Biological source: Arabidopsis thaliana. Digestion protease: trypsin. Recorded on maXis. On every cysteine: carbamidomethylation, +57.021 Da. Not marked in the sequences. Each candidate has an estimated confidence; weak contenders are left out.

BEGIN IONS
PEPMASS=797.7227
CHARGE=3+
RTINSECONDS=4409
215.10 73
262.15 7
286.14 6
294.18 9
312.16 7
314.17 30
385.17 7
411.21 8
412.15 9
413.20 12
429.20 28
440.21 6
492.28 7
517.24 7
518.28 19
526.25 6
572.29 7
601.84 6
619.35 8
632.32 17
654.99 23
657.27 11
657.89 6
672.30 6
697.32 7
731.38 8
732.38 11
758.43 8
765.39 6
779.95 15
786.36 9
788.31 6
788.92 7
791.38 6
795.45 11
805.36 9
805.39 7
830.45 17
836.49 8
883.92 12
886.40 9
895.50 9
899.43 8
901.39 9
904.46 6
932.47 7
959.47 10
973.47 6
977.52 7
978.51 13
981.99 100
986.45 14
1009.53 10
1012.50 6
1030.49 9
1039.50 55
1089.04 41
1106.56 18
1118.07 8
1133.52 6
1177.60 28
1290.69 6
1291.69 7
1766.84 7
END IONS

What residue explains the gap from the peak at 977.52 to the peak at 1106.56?
The spacing of 129.04 matches glutamate (E), whose residue mass is 129.04.

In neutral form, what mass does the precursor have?
2390.146 Da. Working: subtract the proton mass 1.00728 from the m/z, then multiply by 3.

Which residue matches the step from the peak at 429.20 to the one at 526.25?
The spacing comes out at 97.05. That corresponds to proline (P), residue mass 97.05.

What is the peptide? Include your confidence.
DVVDPVTDEMLAEFVVNSHFK (99%)

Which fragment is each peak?
b2: 215.10
y2: 294.18
int VDP: 312.16
b3: 314.17
int DPVT: 413.20
b4: 429.20
y4: 518.28
b5: 526.25
y5: 632.32
y6: 731.38
y7: 830.45
y15²⁺: 883.92
y17-NH3²⁺: 973.47
y8: 977.52
y17²⁺: 981.99
y18-H2O²⁺: 1030.49
y18²⁺: 1039.50
y19²⁺: 1089.04
y9: 1106.56
y10: 1177.60
y11: 1290.69
y11 13C: 1291.69
y15: 1766.84

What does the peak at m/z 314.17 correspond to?
Ion b3 is the peak at m/z 314.17: the first 3 residues (DVV), charge 1+.

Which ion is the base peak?
The ion y17²⁺ gives the peak at m/z 981.99; it corresponds to the last 17 residues (PVTDEMLAEFVVNSHFK), charge 2+.